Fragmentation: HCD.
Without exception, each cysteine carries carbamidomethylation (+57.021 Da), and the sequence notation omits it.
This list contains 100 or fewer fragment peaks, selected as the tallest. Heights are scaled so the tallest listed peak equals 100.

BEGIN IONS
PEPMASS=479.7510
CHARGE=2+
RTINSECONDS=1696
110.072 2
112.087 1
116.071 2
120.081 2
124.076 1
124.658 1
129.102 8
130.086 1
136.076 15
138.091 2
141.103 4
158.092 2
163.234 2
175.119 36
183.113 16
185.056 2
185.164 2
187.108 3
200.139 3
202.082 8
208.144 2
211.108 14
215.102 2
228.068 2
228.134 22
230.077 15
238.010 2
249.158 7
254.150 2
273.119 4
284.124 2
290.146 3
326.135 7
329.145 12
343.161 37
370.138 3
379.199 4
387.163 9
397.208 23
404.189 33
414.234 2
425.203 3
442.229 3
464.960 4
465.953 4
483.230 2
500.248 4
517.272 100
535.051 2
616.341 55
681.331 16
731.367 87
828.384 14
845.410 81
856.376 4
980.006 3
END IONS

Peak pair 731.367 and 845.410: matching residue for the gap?
Taking the difference yields 114.043, in agreement with asparagine (N), residue mass 114.043.

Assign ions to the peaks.
112.087 -> Imm-R-NH3; 158.092 -> y1-NH3; 175.119 -> y1; 187.108 -> internal DV-CO; 200.139 -> a2; 202.082 -> internal ND-CO; 211.108 -> b2-NH3; 215.102 -> internal DV; 228.134 -> b2; 230.077 -> internal ND; 273.119 -> y2-NH3; 290.146 -> y2; 326.135 -> b3-NH3; 329.145 -> internal NDV; 343.161 -> b3; 387.163 -> y3-NH3; 404.189 -> y3; 414.234 -> a4; 425.203 -> b4-NH3; 442.229 -> b4; 500.248 -> y4-NH3; 517.272 -> y4; 616.341 -> y5; 731.367 -> y6; 828.384 -> y7-NH3; 845.410 -> y7

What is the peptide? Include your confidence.
1. INDVINDR (almost certain, 99%)

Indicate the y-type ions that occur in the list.
y1, y2, y3, y4, y5, y6 and y7.

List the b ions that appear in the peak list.
b2, b3 and b4.

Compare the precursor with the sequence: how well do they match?
The deviation from the calculated m/z of 479.7513 is -0.5 ppm.

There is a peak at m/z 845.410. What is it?
m/z 845.410 is labelled y7, which refers to the last 7 residues (NDVINDR), charge 1+.